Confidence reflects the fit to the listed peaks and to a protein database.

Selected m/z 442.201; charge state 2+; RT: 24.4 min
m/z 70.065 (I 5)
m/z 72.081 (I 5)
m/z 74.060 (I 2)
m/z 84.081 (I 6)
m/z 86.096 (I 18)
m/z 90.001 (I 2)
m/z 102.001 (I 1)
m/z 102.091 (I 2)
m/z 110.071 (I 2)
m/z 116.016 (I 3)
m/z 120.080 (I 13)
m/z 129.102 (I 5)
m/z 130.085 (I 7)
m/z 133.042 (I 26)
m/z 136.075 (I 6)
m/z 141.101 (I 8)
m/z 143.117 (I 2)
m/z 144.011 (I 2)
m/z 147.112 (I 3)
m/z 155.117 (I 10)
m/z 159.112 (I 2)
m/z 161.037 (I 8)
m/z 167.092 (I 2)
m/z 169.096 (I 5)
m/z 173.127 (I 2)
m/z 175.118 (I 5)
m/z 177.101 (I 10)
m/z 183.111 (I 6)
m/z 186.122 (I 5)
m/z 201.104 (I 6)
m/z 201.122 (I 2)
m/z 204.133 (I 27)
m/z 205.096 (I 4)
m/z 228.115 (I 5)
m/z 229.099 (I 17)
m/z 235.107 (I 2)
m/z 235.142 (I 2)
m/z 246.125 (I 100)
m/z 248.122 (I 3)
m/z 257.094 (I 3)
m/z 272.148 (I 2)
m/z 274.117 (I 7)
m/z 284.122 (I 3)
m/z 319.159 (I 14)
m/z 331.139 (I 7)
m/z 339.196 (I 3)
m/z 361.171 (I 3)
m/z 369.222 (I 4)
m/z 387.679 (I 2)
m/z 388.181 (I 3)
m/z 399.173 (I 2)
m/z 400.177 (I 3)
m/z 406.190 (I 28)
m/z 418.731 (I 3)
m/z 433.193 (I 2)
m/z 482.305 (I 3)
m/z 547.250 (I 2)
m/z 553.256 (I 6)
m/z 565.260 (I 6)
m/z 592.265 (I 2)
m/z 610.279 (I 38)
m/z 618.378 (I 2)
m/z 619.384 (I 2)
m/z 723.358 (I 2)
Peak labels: y1 (147.112), y2 (319.159), y3 (406.190), y4 (553.256), y5 (610.279), y6 (723.358), b2 (274.117), b3 (331.139), y1-H2O (129.102), y1-NH3 (130.085), y3-H2O (388.181), y5-H2O (592.265), a1 (133.042), a2 (246.125), precursor-H2O^2 (433.193), internal GF-CO (177.101), internal GF (205.096), internal FS (235.107), Imm-K-NH3 (84.081), Imm-L/I (86.096), Imm-F (120.080)
First choice: C(+57.02)LGFSD(+57.02)K, 0.70

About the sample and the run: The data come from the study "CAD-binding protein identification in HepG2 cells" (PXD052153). The biological source of the sample is Homo sapiens. The study asks how CAD (trifunctional carbamoyl-phosphate synthase, aspartate transcarbamoylase, dihydroorotase) promotes cancer cell proliferation. FLAG-tagged CAD was affinity-purified from stably expressing HepG2 cells, and co-purifying proteins were identified by tandem mass spectrometry. The sample: strain: HepG2; material: cell lysate; genotype: stable expression of FLAG-tagged CAD; treatment: pull-down with bait FLAG-CAD; extract: anti-FLAG M2 affinity purification, on-bead tryptic digest. Digestion enzyme: trypsin. Fragmentation by HCD; spectra measured on Q Exactive.